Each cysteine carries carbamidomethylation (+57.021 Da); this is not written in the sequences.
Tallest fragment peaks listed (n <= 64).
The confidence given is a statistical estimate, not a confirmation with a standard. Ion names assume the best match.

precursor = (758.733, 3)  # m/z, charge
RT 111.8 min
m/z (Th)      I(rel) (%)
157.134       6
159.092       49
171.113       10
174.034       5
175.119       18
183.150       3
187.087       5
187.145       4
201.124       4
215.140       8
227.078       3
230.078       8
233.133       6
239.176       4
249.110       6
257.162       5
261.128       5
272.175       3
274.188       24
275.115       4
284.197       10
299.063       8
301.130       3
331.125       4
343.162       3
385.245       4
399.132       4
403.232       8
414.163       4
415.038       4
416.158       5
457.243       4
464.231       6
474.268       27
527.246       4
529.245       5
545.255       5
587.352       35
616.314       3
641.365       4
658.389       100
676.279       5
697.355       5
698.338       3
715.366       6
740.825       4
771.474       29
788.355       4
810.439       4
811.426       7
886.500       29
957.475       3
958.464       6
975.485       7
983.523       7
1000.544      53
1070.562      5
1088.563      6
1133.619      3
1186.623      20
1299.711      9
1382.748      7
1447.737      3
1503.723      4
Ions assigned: {"imm. W": 159.092, "b2": 171.113, "y1": 175.119, "internal LT-CO": 187.145, "internal LT": 215.140, "internal DN": 230.078, "internal IM[+15.9949]-CO": 233.133, "y2-NH3": 257.162, "internal IM[+15.9949]": 261.128, "y2": 274.188, "b3": 284.197, "internal WN": 301.130, "internal TDN": 331.125, "internal NDI": 343.162, "b4": 385.245, "y3": 403.232, "internal WND": 416.158, "y4-NH3": 457.243, "y4": 474.268, "internal LWND": 529.245, "y5": 587.352, "y6-NH3": 641.365, "y6": 658.389, "b7-H2O": 697.355, "b7-NH3": 698.338, "b7": 715.366, "y7": 771.474, "b8-H2O": 810.439, "b8-NH3": 811.426, "y8": 886.500, "b9-H2O": 957.475, "b9-NH3": 958.464, "b9": 975.485, "y9-NH3": 983.523, "y9": 1000.544, "b10-H2O": 1070.562, "b10": 1088.563, "y10": 1186.623, "y11": 1299.711, "y12-CH4SO": 1382.748, "b13": 1503.723}
Leading candidate: GLLTDNTIM[+15.9949]LWNDIALAEVR
Est. probability: 0.99
From protein: Uncharacterized protein (CHLRE_03g183100v5, A8JH77); Position in protein: 197-216; Organism: Chlamydomonas reinhardtii; Neutral mass: 2273.177 Da; Stretches of unproven order: G1-L2, D5-T7, I8-M9

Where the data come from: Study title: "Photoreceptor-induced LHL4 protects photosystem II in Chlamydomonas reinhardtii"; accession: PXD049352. Sample origin: Chlamydomonas reinhardtii. The digestion used trypsin. The peptides were measured on Orbitrap Exploris 480.